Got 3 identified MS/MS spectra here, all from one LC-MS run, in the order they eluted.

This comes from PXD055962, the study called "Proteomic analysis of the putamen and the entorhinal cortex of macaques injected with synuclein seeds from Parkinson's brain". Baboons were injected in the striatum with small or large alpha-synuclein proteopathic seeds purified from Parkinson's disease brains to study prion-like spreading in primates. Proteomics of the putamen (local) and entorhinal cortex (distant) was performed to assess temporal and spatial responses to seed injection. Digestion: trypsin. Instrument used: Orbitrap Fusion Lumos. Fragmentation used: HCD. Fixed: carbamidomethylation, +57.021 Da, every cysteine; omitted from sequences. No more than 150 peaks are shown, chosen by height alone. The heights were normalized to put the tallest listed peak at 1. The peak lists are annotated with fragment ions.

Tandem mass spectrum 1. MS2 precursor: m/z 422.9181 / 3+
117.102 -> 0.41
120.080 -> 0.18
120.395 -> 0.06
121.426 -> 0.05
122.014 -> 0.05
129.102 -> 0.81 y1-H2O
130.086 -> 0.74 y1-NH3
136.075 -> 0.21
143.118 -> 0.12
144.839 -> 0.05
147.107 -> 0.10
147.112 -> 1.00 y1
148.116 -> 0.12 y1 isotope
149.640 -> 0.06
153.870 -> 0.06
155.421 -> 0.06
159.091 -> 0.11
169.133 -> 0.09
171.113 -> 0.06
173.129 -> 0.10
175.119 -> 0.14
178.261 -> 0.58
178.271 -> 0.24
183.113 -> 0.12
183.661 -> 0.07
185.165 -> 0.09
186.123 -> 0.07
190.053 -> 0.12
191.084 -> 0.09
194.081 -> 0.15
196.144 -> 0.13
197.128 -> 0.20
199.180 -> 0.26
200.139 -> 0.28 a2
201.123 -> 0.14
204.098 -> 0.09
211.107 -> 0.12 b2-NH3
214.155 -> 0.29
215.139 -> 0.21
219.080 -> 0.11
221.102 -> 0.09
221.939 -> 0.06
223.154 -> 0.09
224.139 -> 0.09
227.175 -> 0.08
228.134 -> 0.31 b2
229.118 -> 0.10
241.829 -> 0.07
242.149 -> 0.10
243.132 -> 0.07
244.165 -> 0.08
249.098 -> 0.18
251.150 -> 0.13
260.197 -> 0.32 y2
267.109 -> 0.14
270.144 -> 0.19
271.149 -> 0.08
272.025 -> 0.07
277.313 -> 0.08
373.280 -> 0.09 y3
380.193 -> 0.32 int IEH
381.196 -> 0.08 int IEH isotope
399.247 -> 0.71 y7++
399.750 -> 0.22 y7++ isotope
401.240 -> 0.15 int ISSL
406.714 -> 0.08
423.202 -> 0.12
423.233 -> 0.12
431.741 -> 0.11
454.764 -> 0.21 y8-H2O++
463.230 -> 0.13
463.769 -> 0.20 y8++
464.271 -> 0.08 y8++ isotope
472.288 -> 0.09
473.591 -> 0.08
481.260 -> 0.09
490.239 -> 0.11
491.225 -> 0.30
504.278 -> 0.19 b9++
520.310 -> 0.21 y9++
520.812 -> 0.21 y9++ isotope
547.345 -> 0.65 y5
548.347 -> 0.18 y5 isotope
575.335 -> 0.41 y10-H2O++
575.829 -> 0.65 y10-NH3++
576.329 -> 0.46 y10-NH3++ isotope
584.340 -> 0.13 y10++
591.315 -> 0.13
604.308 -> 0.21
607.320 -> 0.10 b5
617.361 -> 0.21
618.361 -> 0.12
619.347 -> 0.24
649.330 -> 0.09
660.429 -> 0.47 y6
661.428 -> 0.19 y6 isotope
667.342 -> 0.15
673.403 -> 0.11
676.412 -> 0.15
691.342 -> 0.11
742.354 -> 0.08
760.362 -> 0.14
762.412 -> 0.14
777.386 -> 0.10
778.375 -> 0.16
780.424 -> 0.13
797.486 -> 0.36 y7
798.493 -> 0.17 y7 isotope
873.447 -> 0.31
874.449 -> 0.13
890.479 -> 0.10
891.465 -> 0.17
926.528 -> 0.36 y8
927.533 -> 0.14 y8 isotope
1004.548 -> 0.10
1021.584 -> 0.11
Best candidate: VQIEHISSLIK
Estimated confidence: very strong
PTMs: none

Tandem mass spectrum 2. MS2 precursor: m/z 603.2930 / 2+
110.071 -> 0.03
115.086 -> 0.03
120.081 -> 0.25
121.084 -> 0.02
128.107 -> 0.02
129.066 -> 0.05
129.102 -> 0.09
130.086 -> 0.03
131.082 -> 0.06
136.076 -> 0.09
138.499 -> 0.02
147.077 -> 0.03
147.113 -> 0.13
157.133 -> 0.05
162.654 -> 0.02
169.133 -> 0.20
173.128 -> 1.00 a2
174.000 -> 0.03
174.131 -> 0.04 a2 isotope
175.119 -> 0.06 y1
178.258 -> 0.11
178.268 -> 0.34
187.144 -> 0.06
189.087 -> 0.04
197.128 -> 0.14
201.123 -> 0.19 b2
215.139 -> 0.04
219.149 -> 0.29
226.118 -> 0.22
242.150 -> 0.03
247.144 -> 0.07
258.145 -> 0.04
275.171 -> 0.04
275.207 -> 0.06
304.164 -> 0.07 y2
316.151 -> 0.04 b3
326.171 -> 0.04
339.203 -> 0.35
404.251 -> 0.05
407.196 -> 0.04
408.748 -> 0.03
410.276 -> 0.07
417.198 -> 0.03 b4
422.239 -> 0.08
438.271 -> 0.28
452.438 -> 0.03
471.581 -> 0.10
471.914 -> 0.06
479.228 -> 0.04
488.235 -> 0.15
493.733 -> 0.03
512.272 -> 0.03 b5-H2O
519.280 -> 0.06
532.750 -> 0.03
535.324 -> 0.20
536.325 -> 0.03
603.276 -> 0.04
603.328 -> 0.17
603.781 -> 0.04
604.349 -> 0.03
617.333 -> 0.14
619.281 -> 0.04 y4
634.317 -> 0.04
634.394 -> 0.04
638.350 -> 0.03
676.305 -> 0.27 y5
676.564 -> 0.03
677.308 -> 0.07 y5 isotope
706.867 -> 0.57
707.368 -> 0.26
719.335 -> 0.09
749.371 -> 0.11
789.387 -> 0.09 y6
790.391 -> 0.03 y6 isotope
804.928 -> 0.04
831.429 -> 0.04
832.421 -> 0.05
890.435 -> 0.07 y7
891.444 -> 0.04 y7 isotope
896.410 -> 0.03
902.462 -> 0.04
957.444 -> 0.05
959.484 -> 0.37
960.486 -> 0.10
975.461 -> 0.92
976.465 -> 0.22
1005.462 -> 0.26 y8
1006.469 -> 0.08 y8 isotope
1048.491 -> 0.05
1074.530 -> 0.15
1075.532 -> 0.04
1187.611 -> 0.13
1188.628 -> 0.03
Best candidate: SLDTLGWEER
Estimated confidence: very strong
PTMs: none
Probable co-eluting peptide: SLPVPQLVPETEDEKK (3+, m/z 603.66): y1 147.113, y2 275.207, y3 404.251, y4 519.280, y6 749.371, y8 975.461, y9 1074.530, y10 1187.611

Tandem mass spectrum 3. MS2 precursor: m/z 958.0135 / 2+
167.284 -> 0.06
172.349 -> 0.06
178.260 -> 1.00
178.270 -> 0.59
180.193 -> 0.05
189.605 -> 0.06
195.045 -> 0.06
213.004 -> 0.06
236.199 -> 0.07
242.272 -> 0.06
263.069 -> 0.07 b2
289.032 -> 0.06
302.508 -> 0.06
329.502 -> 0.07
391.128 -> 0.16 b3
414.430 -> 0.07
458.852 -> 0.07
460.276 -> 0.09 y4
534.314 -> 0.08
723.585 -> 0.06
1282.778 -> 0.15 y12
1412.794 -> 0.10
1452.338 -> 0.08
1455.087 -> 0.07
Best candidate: M[Oxidation]DQLEGQLLAQVLALEK
Estimated confidence: strong
PTMs: oxidation on M1